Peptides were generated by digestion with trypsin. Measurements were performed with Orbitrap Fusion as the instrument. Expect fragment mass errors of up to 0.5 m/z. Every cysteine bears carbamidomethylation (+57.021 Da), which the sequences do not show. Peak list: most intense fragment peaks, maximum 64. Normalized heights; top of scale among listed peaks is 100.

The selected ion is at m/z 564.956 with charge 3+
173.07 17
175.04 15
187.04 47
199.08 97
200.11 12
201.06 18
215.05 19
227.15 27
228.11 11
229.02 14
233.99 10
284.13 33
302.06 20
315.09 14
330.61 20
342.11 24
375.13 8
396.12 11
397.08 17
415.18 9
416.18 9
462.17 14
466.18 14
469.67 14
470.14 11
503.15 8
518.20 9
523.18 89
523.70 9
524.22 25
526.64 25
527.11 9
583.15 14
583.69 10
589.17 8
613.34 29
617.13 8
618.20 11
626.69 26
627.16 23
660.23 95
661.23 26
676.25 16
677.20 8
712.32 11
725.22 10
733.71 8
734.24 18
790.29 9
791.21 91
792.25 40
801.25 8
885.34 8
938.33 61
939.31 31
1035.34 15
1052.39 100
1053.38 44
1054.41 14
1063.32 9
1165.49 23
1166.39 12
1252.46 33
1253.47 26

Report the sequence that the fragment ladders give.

The precursor has m/z 564.956 and charge 3+, which gives a neutral mass of 1691.846 Da.

Reading from the C-terminal end, the y series starts at water plus a proton (19.018):
y1 175.04: +156.02 = R
y? 466.18: +291.14 = a gap that may be C(+57.02) + M, or K/Q + Y (this step gives no order)
y? 523.18: +57.00 = G
y? 660.23: +137.05 = H
y? 791.21: +130.98 = M
y? 938.33: +147.12 = F
y? 1052.39: +114.06 = N
y? 1165.49: +113.10 = L/I
y? 1252.46: +86.97 = S
Subtracting the last y ion from MH+: 440.39 = residues left unassigned

Start at 1.007 (a proton) and follow the b series from the N-terminus:
b2 227.15: +226.14 = a gap that may be E + P, or L/I + L/I (this step gives no order)
b3 342.11: +114.96 = D

Joining the ladders at b 342.11 and y 1252.46: 99.29 = V

So far the sequence reads [226.14]DVSLNFMHG[291.14]R, with masses in place of the unread parts. L = Leu or Ile.

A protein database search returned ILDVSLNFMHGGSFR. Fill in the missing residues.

226.14 Da is IL, whose residues add up to 226.168.
291.14 Da is GSF, whose residues add up to 291.122.
Peptide mass: 1691.845 Da (calculated).

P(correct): 99%
Annotation:
m/z 1052.39: y(9)
m/z 199.08: a(2)
m/z 660.23: y(6)
m/z 791.21: y(7)
m/z 523.18: y(5)
m/z 938.33: y(8)
m/z 1053.38: y(9)+i
m/z 792.25: y(7)+i
m/z 1252.46: y(11)
m/z 939.31: y(8)+i
m/z 613.34: a(6)
m/z 227.15: b(2)
m/z 1253.47: y(11)+i
m/z 661.23: y(6)+i
m/z 626.69: y(11)^2
m/z 526.64: y(9)^2
m/z 342.11: b(3)
m/z 1165.49: y(10)
m/z 330.61: y(6)^2
m/z 734.24: y(13)^2
m/z 676.25: y(12)^2
m/z 175.04: y(1)
m/z 1035.34: y(9)-NH3
m/z 583.15: y(10)^2
m/z 466.18: y(4)
m/z 469.67: y(8)^2
m/z 1166.39: y(10)+i
m/z 396.12: y(7)^2
m/z 790.29: y(14)^2
m/z 885.34: b(8)-NH3